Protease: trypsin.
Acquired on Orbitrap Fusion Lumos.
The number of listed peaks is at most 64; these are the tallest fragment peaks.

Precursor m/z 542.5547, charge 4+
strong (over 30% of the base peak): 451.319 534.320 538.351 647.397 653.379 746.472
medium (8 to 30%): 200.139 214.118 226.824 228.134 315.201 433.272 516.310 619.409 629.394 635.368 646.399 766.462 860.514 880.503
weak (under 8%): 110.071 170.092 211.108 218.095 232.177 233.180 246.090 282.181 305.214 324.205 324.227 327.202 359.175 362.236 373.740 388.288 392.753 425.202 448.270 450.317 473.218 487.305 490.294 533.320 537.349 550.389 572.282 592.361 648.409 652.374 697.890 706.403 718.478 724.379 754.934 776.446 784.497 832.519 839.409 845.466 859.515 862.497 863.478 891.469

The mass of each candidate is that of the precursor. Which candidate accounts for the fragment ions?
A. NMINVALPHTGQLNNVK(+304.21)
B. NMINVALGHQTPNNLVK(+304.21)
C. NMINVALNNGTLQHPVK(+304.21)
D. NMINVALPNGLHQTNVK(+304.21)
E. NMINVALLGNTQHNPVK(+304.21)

C fits best. Matched ions (b and y): 7 for A, 7 for B, 11 for C, 7 for D and 8 for E.

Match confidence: 99%
Labelled peaks: immonium H (110.07), a2 (218.10), b2 (246.09), intact tag (305.21), y3 2+ (324.23), b3 (359.18), y4 2+ (392.75), y5-NH3 2+ (448.27), y1 (451.32), b4 (473.22), y2 (550.39), b5 (572.28), y8 2+ (592.36), y10-NH3 2+ (697.89), y10 2+ (706.40), y4 (784.50)